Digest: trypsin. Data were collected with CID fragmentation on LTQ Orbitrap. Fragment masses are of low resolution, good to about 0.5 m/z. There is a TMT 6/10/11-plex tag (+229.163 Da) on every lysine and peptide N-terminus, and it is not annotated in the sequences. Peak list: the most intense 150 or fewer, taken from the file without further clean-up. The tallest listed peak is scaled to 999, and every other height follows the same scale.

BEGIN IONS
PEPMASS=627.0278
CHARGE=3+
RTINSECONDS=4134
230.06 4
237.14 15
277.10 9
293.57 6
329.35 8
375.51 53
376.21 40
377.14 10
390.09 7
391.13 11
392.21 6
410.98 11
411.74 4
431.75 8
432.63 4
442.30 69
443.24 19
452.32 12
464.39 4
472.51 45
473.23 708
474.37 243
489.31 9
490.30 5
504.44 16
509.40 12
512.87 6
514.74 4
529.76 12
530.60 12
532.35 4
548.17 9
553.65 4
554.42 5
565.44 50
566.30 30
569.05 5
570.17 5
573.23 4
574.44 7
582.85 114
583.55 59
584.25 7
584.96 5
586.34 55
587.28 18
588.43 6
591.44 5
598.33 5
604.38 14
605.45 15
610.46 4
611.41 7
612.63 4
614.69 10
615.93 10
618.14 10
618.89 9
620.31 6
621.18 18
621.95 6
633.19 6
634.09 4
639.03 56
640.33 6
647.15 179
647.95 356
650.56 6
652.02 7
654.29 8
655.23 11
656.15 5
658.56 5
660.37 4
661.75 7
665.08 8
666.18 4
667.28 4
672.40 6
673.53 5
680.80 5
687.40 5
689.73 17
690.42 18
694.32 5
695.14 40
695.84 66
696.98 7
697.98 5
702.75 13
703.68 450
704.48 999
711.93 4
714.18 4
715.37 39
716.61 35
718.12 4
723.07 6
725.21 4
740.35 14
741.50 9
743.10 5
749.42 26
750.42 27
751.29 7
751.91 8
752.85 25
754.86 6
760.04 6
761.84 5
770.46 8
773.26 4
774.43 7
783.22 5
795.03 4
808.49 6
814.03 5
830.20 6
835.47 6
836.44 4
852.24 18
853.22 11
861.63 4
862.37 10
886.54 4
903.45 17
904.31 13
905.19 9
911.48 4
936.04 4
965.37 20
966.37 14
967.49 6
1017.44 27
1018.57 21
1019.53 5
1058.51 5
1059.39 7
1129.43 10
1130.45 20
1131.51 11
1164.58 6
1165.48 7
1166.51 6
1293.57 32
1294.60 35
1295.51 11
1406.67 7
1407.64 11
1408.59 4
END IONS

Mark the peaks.
376.21 y1, 473.23 y2, 586.34 y3, 715.37 y4, 442.30 b2, 1017.44 b7, 582.85 b8^2+, 1293.57 b9, 647.15 b9^2+, 703.68 b10^2+, 752.85 b11^2+, 377.14 y1 13C, 443.24 b2 13C, 474.37 y2 13C, 587.28 y3 13C, 1018.57 b7 13C

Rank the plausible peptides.
VLPSNYNFEIPK
Confidence: 0.99
Lower-ranked matches: nothing close

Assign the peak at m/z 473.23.
m/z 473.23: y2, the last 2 residues (PK), charge 1+.